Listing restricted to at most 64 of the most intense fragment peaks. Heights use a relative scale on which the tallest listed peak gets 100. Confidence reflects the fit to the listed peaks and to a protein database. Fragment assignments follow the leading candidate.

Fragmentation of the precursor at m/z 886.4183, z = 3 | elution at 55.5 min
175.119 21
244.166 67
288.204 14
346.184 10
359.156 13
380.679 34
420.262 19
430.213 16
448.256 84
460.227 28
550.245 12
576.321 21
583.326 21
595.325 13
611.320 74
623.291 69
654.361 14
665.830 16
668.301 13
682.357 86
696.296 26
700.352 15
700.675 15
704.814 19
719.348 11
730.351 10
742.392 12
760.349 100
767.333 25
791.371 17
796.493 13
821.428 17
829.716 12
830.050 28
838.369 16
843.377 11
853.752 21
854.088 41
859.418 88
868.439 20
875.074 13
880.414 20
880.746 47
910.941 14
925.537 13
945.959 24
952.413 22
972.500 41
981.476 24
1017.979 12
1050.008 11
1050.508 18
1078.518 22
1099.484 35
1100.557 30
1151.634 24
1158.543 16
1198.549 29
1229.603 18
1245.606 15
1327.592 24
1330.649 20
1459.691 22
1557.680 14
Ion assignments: 760.349 (y(6)), 859.418 (y(7)), 623.291 (y(5)), 880.746 (p-NH3+++), 972.500 (y(8)), 1099.484 (b(11)), 380.679 (y(6)++), 1100.557 (y(9)), 1198.549 (b(12)), 460.227 (y(4)), 830.050 (y(22)+++ isotope), 696.296 (b(7)), 767.333 (b(8)), 981.476 (y(17)++), 1327.592 (b(13)), 945.959 (y(16)++), 1078.518 (y(19)++), 952.413 (b(10)), 1459.691 (y(12)), 175.119 (y(1)), 1330.649 (y(11)), 880.414 (p-H2O+++), 1050.508 (y(18)++ isotope), 1229.603 (y(10)), 791.371 (y(21)+++), 665.830 (y(11)++), 430.213 (y(7)++), 838.369 (b(9)), 1557.680 (b(15)), 668.301 (a(7)), 359.156 (internal TEQ), 550.245 (b(11)++), 1017.979 (b(19)++), 829.716 (y(22)+++), 1050.008 (y(18)++), 843.377 (b(16)++), 730.351 (y(12)++), 346.184 (y(3))
Putative peptide: GIDSEGHAANFVETEQIVHYNGNR (confident)
Modifications: none
Elemental formula: C113H169N35O40
Monoisotopic mass: 2656.2266 Da
Cleavages seen: 20 of 23
Neutral mass: 2656.233 Da

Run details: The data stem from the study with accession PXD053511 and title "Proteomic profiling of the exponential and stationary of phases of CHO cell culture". Origin (species): Cricetulus griseus. Conditions of this sample: strain: CHO-K1GS (non-antibody producing); material: cell pellet; medium: CD FortiCHO with 4 mM L-glutamine; treatment: cycloheximide before harvest; dose: 100 µg/ml for 5 min; time: 96 h (exponential phase). The protease here was trypsin. Run on Orbitrap Eclipse, fragmented with HCD.